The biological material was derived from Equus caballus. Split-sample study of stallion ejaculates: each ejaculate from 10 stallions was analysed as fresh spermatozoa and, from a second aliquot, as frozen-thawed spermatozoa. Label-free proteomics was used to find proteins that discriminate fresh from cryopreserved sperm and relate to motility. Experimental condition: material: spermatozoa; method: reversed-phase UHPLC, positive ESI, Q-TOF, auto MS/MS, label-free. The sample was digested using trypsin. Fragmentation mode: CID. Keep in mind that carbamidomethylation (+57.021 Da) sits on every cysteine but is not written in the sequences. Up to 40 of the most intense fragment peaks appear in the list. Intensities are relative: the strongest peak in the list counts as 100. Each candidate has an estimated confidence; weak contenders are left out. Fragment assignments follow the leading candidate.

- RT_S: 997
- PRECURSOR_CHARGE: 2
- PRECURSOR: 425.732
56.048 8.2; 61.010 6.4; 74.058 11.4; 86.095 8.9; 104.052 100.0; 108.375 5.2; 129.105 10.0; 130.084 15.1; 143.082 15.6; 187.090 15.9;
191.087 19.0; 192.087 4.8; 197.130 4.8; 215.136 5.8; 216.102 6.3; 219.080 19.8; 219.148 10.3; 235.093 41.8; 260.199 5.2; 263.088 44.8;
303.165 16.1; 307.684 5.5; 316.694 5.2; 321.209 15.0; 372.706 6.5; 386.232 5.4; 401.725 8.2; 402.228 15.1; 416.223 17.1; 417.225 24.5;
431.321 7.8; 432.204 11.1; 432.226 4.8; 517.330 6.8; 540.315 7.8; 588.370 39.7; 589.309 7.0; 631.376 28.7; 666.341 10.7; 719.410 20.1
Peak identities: 260.20 is y2 +LK, 517.33 is y5 +SGI, 588.37 is y6 +A, 719.41 is y7 +M, 263.09 is b2 +MM, 235.09 is a2, 86.10 is imm L/I, 104.05 is imm M
Proposed sequence: MMASGILK (confidence 0.98)
Bond coverage: 4 of 7; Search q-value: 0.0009; Order taken from the database: S4-I6, L7-K8